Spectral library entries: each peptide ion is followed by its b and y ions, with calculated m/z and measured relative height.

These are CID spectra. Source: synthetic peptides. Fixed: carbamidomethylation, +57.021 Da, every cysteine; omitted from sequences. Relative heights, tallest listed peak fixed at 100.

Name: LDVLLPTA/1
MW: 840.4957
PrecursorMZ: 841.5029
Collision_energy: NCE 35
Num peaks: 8
288.155 8 y3
328.187 14 b3
401.239 4 y4
441.271 37 b4
514.324 1 y5
554.355 100 b5
651.408 3 b6
752.455 6 b7

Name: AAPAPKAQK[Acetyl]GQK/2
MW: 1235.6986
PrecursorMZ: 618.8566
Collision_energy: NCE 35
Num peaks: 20
240.134 3 b3
311.171 4 b4
332.193 4 y3
463.775 40 y8^2+
499.293 2 y9^2+
502.298 2 y4
536.319 2 b6
547.819 100 y10^2+
583.338 9 y11^2+
607.356 1 b7
630.357 2 y5
701.394 7 y6
735.415 2 b8
829.489 2 y7
905.520 4 b9
926.542 32 y8
962.542 1 b10
997.579 3 y9
1090.600 3 b11
1094.632 4 y10

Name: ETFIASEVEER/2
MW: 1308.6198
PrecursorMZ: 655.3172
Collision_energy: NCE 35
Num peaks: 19
304.162 6 y2
378.166 8 b3
433.204 26 y3
466.738 3 y8^2+
491.250 13 b4
532.273 22 y4
540.272 12 y9^2+
562.287 16 b5
590.796 2 y10^2+
649.319 2 b6
661.315 11 y5
748.347 73 y6
778.362 5 b7
819.384 100 y7
877.430 6 b8
932.468 22 y8
1006.473 3 b9
1079.537 12 y9
1135.515 2 b10

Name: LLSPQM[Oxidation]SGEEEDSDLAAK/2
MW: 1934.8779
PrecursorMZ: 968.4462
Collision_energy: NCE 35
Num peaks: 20
402.271 3 y4
604.330 4 y6
719.357 3 y7
763.320 3 y14^2+
773.386 1 b7
811.846 100 y15^2+
848.400 4 y8
855.362 83 y16^2+
911.904 1 y17^2+
959.450 6 b9
977.442 3 y9
1088.493 1 b10
1106.485 3 y10
1163.506 7 y11
1250.538 8 y12
1332.562 2 b12
1397.574 6 y13
1534.621 2 b14
1622.685 2 y15
1709.717 1 y16

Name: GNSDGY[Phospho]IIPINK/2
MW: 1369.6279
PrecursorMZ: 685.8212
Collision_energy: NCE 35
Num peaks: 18
261.156 3 y2
374.240 2 y3
470.749 1 y7^2+
471.293 100 y4
556.773 1 y9^2+
584.377 10 y5
600.289 9 y10^2+
657.310 11 y11^2+
674.182 2 b6
697.461 4 y6
787.266 6 b7
900.350 56 b8
940.490 1 y7
997.512 7 y8
1110.487 3 b10
1112.539 2 y9
1199.571 1 y10
1224.530 2 b11

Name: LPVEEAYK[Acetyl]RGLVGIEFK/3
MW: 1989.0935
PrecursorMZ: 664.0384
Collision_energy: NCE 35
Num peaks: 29
211.144 5 b2
294.181 13 y2
310.213 3 b3
423.224 2 y3
439.255 5 b4
509.806 3 y9^2+
536.308 3 y4
564.806 10 b9^2+
568.298 5 b5
593.329 19 y5
594.859 6 y10^2+
639.335 5 b6
649.859 13 b11^2+
676.390 11 y11^2+
692.398 11 y6
699.393 8 b12^2+
711.909 21 y12^2+
727.904 6 b13^2+
776.430 40 y13^2+
784.446 5 b14^2+
805.482 2 y7
840.951 87 y14^2+
848.967 18 b15^2+
862.503 5 y8
890.486 100 y15^2+
922.501 13 b16^2+
939.012 40 y16^2+
1185.626 2 b10
1298.710 2 b11

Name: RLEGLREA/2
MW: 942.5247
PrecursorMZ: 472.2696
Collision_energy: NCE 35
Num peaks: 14
219.098 2 y2
270.192 13 b2
363.224 100 b6^2+
375.199 4 y3
394.219 3 y7^2+
399.235 56 b3
427.746 67 b7^2+
456.257 17 b4
488.283 2 y4
545.304 66 y5
569.341 42 b5
674.347 28 y6
725.442 2 b6
787.431 34 y7

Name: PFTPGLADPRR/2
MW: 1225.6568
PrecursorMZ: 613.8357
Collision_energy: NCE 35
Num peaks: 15
175.119 3 y1
245.128 4 b2
346.176 5 b3
428.273 100 y3
441.251 18 y8^2+
491.775 6 y9^2+
500.250 2 b5
543.300 4 y4
565.309 3 y10^2+
684.372 3 b7
784.442 2 y7
799.398 68 b8
881.495 11 y8
982.543 4 y9
1052.552 5 b10

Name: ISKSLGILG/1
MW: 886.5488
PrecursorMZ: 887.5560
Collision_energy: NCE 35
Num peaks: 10
329.218 2 b3
416.250 2 b4
472.313 1 y5
529.334 6 b5
559.345 3 y6
586.356 11 b6
687.440 8 y7
699.440 80 b7
774.472 3 y8
812.524 100 b8

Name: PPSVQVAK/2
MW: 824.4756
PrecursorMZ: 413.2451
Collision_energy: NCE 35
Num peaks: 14
147.113 9 y1
195.113 4 b2
218.150 6 y2
282.145 2 b3
317.218 3 y3
364.719 100 y7^2+
381.213 4 b4
445.277 2 y4
509.272 8 b5
544.345 4 y5
608.340 13 b6
631.377 21 y6
679.377 23 b7
728.430 64 y7

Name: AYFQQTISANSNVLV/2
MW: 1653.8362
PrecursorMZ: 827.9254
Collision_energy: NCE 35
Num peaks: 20
382.176 4 b3
444.282 1 y4
510.235 4 b4
531.314 3 y5
638.293 12 b5
645.357 15 y6
716.394 9 y7
739.341 9 b6
803.426 100 y8
852.425 57 b7
916.510 9 y9
939.457 6 b8
1010.494 16 b9
1017.557 10 y10
1124.537 7 b10
1145.616 5 y11
1211.569 2 b11
1273.675 5 y12
1325.612 2 b12
1424.680 16 b13

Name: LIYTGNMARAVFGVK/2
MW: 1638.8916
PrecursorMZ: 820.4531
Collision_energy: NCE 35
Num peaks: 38
246.181 1 y2
303.203 10 y3
388.742 1 y7^2+
390.239 3 b3
424.261 2 y8^2+
450.271 30 y4
489.781 2 y9^2+
491.286 5 b4
510.768 4 b9^2+
546.287 7 b10^2+
546.803 4 y10^2+
548.308 4 b5
549.340 6 y5
575.313 9 y11^2+
595.821 4 b11^2+
620.377 10 y6
625.837 24 y12^2+
662.351 5 b6
669.355 4 b12^2+
697.866 8 b13^2+
707.369 100 y13^2+
747.400 5 b14^2+
763.911 19 y14^2+
776.478 15 y7
793.391 10 b7
847.515 13 y8
864.428 2 b8
978.555 9 y9
1020.530 9 b9
1091.567 8 b10
1092.598 15 y10
1149.620 17 y11
1190.635 44 b11
1250.667 14 y12
1337.703 22 b12
1394.725 14 b13
1413.731 12 y13
1493.793 30 b14

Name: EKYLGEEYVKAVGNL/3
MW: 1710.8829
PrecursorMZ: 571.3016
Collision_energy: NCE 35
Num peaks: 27
246.145 1 y2
267.650 1 b4^2+
303.166 2 y3
350.721 1 y7^2+
360.682 1 b6^2+
402.235 2 y4
425.203 5 b7^2+
432.253 3 y8^2+
473.272 1 y5
496.774 2 y9^2+
506.735 12 b8^2+
534.292 3 b4
556.269 25 b9^2+
601.367 9 y6
620.316 2 b10^2+
655.835 4 b11^2+
700.435 7 y7
705.369 24 b12^2+
720.356 2 b6
727.880 3 y13^2+
733.880 9 b13^2+
790.901 100 b14^2+
791.927 53 y14^2+
849.399 3 b7
863.499 3 y8
1012.462 3 b8
1111.531 1 b9